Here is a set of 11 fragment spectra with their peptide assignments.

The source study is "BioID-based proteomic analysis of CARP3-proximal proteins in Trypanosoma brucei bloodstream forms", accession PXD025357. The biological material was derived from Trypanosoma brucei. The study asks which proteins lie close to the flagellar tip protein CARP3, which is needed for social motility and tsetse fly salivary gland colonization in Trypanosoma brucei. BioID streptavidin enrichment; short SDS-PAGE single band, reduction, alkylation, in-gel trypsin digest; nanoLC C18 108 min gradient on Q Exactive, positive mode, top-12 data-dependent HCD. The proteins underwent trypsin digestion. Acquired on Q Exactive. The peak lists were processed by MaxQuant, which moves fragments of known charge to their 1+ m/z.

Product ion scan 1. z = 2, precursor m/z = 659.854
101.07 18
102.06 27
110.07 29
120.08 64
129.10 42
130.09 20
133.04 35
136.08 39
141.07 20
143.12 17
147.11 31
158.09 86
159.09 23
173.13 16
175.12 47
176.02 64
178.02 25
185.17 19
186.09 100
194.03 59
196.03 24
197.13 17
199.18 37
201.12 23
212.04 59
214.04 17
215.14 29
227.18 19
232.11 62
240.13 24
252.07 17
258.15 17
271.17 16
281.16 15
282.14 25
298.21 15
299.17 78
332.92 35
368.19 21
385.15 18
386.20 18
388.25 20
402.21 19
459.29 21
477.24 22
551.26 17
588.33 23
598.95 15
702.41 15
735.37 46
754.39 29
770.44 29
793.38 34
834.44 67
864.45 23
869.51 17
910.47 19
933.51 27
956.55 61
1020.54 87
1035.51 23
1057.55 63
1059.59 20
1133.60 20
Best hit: NALSVVM(+15.99)EALQK
Conf.: near certain, 99%
PTMs: oxidation on M7 | From protein: T-complex protein 1 subunit eta (Tb09.211.2570, Q38DP9)
Peak annotations: 147.11 -> y1; 388.25 -> y3; 459.29 -> y4; 735.37 -> y6; 368.19 -> y6 2+; 834.44 -> y7; 933.51 -> y8; 1020.54 -> y9; 186.09 -> b2; 299.17 -> b3; 386.20 -> b4; 129.10 -> y1-H2O; 130.09 -> y1-NH3; 258.15 -> y2-NH3; 770.44 -> y7-CH4SO; 869.51 -> y8-CH4SO; 956.55 -> y9-CH4SO; 281.16 -> b3-H2O; 282.14 -> b3-NH3; 158.09 -> a2; 271.17 -> a3; 101.07 -> Q immonium; 102.06 -> E immonium

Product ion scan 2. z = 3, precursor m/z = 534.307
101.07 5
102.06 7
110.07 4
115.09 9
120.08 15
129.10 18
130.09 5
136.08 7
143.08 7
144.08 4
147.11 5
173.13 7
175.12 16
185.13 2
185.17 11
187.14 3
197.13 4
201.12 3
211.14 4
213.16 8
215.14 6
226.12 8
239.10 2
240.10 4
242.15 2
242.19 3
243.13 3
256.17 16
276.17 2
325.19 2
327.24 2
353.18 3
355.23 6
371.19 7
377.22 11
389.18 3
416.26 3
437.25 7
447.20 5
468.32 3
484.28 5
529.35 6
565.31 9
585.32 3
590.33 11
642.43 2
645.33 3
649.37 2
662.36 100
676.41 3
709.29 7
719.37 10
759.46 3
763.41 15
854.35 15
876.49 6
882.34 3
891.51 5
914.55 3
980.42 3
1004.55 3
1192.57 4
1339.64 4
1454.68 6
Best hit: AALVLEQLTPQYVR
Conf.: near certain, 99%
PTMs: none | From protein: RNA-binding protein (Tb11.01.5820, Q382B5)
Peak annotations: 175.12 -> y1; 437.25 -> y3; 565.31 -> y4; 662.36 -> y5; 763.41 -> y6; 876.49 -> y7; 1004.55 -> y8; 143.08 -> b2; 256.17 -> b3; 355.23 -> b4; 468.32 -> b5; 645.33 -> y5-NH3; 115.09 -> a2; 327.24 -> a4; 185.13 -> internal AL; 185.17 -> internal LV-CO; 187.14 -> internal LT-CO; 197.13 -> internal LT-H2O; 213.16 -> internal LV; 215.14 -> internal LT; 226.12 -> internal PQ; 242.15 -> internal QL; 243.13 -> internal LE; 353.18 -> internal LEQ-H2O; 371.19 -> internal LEQ; 389.18 -> internal PQY; 484.28 -> internal LEQL; 101.07 -> Q immonium; 102.06 -> E immonium; 136.08 -> Y immonium

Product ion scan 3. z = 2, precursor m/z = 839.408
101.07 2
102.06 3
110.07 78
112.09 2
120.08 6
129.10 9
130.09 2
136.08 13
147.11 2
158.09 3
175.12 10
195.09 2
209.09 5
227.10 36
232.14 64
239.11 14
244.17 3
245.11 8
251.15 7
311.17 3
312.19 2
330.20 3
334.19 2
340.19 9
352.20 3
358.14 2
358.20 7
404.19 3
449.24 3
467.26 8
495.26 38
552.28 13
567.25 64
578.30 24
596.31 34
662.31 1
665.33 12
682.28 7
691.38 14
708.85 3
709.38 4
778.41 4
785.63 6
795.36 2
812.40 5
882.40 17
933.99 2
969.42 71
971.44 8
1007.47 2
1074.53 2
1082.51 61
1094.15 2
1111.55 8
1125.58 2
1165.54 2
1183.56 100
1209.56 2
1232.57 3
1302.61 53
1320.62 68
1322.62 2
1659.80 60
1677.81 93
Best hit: (+42.01)-TTLHTISSLDYGDGR
Conf.: near certain, 99%
PTMs: acetylation on the N-terminus | From protein: STOP axonemal protein (Tb08.11J15.480, Q57YM5)
Peak annotations: 175.12 -> y1; 232.14 -> y2; 404.19 -> y4; 567.25 -> y5; 682.28 -> y6; 795.36 -> y7; 882.40 -> y8; 969.42 -> y9; 1082.51 -> y10; 1183.56 -> y11; 1320.62 -> y12; 245.11 -> b2; 358.20 -> b3; 495.26 -> b4; 596.31 -> b5; 709.38 -> b6; 1111.55 -> b10; 158.09 -> y1-NH3; 1165.54 -> y11-H2O; 1302.61 -> y12-H2O; 227.10 -> b2-H2O; 340.19 -> b3-H2O; 578.30 -> b5-H2O; 691.38 -> b6-H2O; 778.41 -> b7-H2O; 330.20 -> a3; 467.26 -> a4; 1677.81 -> p; 239.11 -> internal HT; 251.15 -> internal LH; 334.19 -> internal TLH-H2O; 352.20 -> internal TLH; 110.07 -> H immonium; 112.09 -> R-NH3 immonium; 136.08 -> Y immonium

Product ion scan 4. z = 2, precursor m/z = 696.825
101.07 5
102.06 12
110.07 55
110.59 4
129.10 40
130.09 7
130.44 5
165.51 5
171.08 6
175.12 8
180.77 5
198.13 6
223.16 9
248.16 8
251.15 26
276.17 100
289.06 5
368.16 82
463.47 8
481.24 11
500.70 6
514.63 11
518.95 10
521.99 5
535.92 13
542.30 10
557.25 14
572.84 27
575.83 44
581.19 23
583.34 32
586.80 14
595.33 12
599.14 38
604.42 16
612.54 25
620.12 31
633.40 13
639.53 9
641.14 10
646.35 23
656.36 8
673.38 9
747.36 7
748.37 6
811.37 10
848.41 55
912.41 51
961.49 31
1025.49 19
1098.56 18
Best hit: TEHLTSSM(+15.99)VDTR
Conf.: very likely, 90%
PTMs: oxidation on M8 | From protein: 40S ribosomal protein S18, putative (Tb10.70.1730, Q38B69)
Peak annotations: 175.12 -> y1; 276.17 -> y2; 811.37 -> y7; 912.41 -> y8; 1025.49 -> y9; 368.16 -> b3; 481.24 -> b4; 848.41 -> y8-CH4SO; 961.49 -> y9-CH4SO; 1098.56 -> y10-CH4SO; 102.06 -> E immonium; 110.07 -> H immonium

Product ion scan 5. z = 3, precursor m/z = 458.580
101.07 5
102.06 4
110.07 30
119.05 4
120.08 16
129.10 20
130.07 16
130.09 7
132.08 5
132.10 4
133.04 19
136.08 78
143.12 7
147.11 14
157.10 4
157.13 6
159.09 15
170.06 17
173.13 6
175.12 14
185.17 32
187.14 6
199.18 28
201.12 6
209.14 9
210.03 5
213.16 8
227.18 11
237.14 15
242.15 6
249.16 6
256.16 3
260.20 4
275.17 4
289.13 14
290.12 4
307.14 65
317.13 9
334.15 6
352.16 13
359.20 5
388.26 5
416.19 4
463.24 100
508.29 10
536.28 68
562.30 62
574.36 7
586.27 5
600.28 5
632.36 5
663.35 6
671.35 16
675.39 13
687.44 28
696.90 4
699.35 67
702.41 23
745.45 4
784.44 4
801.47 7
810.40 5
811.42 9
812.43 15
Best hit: HVDLAYLVGVC(+57.02)K
Conf.: near certain, 99%
PTMs: carbamidomethylation on C11 | From protein: Mitochondrial RNA binding protein 1 (Tb11.55.0009, Q386Y3)
Peak annotations: 147.11 -> y1; 307.14 -> y2; 463.24 -> y4; 562.30 -> y5; 675.39 -> y6; 237.14 -> b2; 352.16 -> b3; 536.28 -> b5; 699.35 -> b6; 812.43 -> b7; 129.10 -> y1-H2O; 130.09 -> y1-NH3; 289.13 -> y2-H2O; 290.12 -> y2-NH3; 334.15 -> b3-H2O; 209.14 -> a2; 508.29 -> a5; 671.35 -> a6; 784.44 -> a7; 157.10 -> internal VG; 185.17 -> internal LV-CO; 213.16 -> internal LV; 256.16 -> internal VGV; 317.13 -> internal GVC(+57.02); 416.19 -> internal VGVC(+57.02); 110.07 -> H immonium; 133.04 -> C(cam) immonium; 136.08 -> Y immonium

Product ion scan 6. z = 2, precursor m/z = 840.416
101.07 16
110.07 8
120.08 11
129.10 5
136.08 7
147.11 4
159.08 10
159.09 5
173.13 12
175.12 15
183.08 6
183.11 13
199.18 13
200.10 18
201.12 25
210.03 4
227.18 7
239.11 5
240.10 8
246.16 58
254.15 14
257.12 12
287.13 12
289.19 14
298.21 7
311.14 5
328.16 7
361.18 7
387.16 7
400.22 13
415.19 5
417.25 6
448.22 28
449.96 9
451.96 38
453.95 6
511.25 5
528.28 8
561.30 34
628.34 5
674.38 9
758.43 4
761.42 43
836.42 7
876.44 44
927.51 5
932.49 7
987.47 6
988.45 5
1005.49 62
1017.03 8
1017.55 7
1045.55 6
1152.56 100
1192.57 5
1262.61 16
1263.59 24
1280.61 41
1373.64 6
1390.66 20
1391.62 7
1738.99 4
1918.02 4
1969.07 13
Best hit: LSAQQFEDSILSDAR
Conf.: near certain, 99%
PTMs: none | From protein: Uncharacterized protein (Tb10.389.0720, Q388W4)
Peak annotations: 175.12 -> y1; 246.16 -> y2; 361.18 -> y3; 448.22 -> y4; 561.30 -> y5; 674.38 -> y6; 761.42 -> y7; 876.44 -> y8; 1005.49 -> y9; 1152.56 -> y10; 1280.61 -> y11; 201.12 -> b2; 400.22 -> b4; 528.28 -> b5; 987.47 -> y9-H2O; 1262.61 -> y11-H2O; 1263.59 -> y11-NH3; 1390.66 -> y12-H2O; 183.11 -> b2-H2O; 254.15 -> b3-H2O; 511.25 -> b5-NH3; 173.13 -> a2; 159.08 -> internal SA; 199.18 -> internal IL-CO; 200.10 -> internal AQ; 227.18 -> internal IL; 257.12 -> internal QQ; 287.13 -> internal SAQ; 328.16 -> internal AQQ; 415.19 -> internal SAQQ; 101.07 -> Q immonium; 120.08 -> F immonium

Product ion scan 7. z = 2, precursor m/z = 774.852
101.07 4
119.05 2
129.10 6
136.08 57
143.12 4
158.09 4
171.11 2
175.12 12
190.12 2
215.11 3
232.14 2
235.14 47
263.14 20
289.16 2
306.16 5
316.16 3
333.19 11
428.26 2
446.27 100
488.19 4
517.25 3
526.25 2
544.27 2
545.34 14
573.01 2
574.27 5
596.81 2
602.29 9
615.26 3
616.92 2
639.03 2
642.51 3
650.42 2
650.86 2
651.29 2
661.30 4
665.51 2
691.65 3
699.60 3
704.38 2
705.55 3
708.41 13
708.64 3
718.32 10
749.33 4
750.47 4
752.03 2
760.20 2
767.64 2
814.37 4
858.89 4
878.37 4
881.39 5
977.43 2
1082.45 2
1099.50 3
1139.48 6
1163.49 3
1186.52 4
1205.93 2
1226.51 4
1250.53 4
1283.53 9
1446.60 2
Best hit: GLQSGEVEM(+15.99)PSNER
Conf.: very likely, 90%
PTMs: oxidation on M9 | From protein: Ubiquitin carboxyl-terminal hydrolase (Tb03.48K5.520, Q582Q1)
Peak annotations: 175.12 -> y1; 602.29 -> y5; 749.33 -> y6; 878.37 -> y7; 977.43 -> y8; 1163.49 -> y10; 1250.53 -> y11; 171.11 -> b2; 158.09 -> y1-NH3; 814.37 -> y7-CH4SO; 143.12 -> a2; 101.07 -> Q immonium

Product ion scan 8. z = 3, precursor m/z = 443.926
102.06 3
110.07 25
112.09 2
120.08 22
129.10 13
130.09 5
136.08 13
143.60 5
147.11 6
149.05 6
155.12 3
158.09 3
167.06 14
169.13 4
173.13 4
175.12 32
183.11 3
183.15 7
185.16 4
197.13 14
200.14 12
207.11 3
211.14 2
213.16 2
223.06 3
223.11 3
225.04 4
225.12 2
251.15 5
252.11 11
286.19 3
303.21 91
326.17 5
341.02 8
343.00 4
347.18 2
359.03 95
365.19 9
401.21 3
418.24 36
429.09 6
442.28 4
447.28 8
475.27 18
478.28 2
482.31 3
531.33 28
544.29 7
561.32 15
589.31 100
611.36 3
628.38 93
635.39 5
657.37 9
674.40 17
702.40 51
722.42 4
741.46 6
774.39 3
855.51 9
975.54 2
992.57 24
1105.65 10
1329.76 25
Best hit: (-17.03)-QLLHNLPLDKR
Conf.: near certain, 99%
PTMs: cyclisation to pyroglutamate on the N-terminus | From protein: Ubiquitin-activating enzyme E1, putative (Tb08.26A17.680, Q57XC5)
Peak annotations: 175.12 -> y1; 303.21 -> y2; 418.24 -> y3; 531.33 -> y4; 628.38 -> y5; 741.46 -> y6; 855.51 -> y7; 992.57 -> y8; 1105.65 -> y9; 225.12 -> b2; 475.27 -> b4; 589.31 -> b5; 702.40 -> b6; 158.09 -> y1-NH3; 286.19 -> y2-NH3; 143.60 -> y2-NH3 2+; 401.21 -> y3-NH3; 975.54 -> y8-NH3; 207.11 -> b2-H2O; 197.13 -> a2; 447.28 -> a4; 561.32 -> a5; 674.40 -> a6; 1329.76 -> p; 183.15 -> internal LP-CO; 211.14 -> internal LP; 251.15 -> internal LH; 252.11 -> internal HN; 326.17 -> internal PLD; 365.19 -> internal LHN; 478.28 -> internal LLHN; 110.07 -> H immonium; 112.09 -> R-NH3 immonium

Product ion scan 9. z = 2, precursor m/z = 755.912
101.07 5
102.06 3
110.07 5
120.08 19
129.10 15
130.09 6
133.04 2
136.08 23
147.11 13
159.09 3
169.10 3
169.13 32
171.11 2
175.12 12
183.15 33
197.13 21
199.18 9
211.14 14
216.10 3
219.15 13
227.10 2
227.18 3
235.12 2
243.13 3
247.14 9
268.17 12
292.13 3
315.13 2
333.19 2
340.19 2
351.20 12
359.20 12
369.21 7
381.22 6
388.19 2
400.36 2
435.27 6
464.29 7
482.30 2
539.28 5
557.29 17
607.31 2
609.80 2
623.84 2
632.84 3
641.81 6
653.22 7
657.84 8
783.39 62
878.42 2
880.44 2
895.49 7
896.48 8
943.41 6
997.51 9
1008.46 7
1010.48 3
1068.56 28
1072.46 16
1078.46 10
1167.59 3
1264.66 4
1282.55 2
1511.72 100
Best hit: VFPVATIPEPTPDK
Conf.: near certain, 99%
PTMs: none | From protein: Uncharacterized protein (Tb11.02.0660, Q386J5)
Peak annotations: 147.11 -> y1; 359.20 -> y3; 557.29 -> y5; 783.39 -> y7; 896.48 -> y8; 997.51 -> y9; 1068.56 -> y10; 632.84 -> y12 2+; 247.14 -> b2; 129.10 -> y1-H2O; 130.09 -> y1-NH3; 539.28 -> y5-H2O; 623.84 -> y12-H2O 2+; 219.15 -> a2; 268.17 -> internal PVA; 340.19 -> internal IPE; 369.21 -> internal PVAT; 482.30 -> internal PVATI; 102.06 -> E immonium; 120.08 -> F immonium

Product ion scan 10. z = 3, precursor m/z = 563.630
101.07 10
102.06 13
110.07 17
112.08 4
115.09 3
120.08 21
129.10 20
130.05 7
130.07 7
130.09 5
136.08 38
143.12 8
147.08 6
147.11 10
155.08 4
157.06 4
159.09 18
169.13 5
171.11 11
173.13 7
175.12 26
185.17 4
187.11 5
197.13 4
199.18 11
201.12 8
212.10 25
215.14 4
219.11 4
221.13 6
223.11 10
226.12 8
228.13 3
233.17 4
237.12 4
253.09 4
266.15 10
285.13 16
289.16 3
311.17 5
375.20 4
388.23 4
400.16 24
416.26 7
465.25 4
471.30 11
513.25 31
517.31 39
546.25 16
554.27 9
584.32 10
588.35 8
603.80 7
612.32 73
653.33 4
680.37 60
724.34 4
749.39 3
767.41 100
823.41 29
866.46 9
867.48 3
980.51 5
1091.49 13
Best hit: FHDIVPNVSYTQLR
Conf.: near certain, 99%
PTMs: none | From protein: Uncharacterized protein (Tb07.13M20.330, Q57YB4)
Peak annotations: 175.12 -> y1; 416.26 -> y3; 517.31 -> y4; 680.37 -> y5; 767.41 -> y6; 980.51 -> y8; 285.13 -> b2; 400.16 -> b3; 513.25 -> b4; 612.32 -> b5; 823.41 -> b7; 749.39 -> y6-H2O; 375.20 -> y6-H2O 2+; 584.32 -> a5; 169.13 -> internal VP-CO; 187.11 -> internal VS; 197.13 -> internal VP; 212.10 -> internal PN; 253.09 -> internal HD; 311.17 -> internal VPN; 465.25 -> internal HDIV; 101.07 -> Q immonium; 110.07 -> H immonium; 120.08 -> F immonium; 136.08 -> Y immonium

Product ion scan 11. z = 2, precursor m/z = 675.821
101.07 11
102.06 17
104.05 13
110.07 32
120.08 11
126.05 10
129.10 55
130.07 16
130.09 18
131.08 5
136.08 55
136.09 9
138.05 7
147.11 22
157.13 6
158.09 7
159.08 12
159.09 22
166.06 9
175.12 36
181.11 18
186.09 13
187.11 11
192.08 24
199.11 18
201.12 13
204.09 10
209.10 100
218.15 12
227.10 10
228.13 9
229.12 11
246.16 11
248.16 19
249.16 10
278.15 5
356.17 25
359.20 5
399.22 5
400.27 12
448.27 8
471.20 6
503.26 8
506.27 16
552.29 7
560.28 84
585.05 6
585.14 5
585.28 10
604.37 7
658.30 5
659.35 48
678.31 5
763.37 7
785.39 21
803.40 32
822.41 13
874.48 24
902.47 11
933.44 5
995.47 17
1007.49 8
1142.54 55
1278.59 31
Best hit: AHFDAETMTVTK
Conf.: near certain, 99%
PTMs: none | From protein: Ubiquitin carboxyl-terminal hydrolase (Tb03.48K5.520, Q582Q1)
Peak annotations: 147.11 -> y1; 248.16 -> y2; 448.27 -> y4; 995.47 -> y9; 1142.54 -> y10; 209.10 -> b2; 356.17 -> b3; 471.20 -> b4; 129.10 -> y1-H2O; 130.09 -> y1-NH3; 181.11 -> a2; 102.06 -> E immonium; 104.05 -> M immonium; 110.07 -> H immonium; 120.08 -> F immonium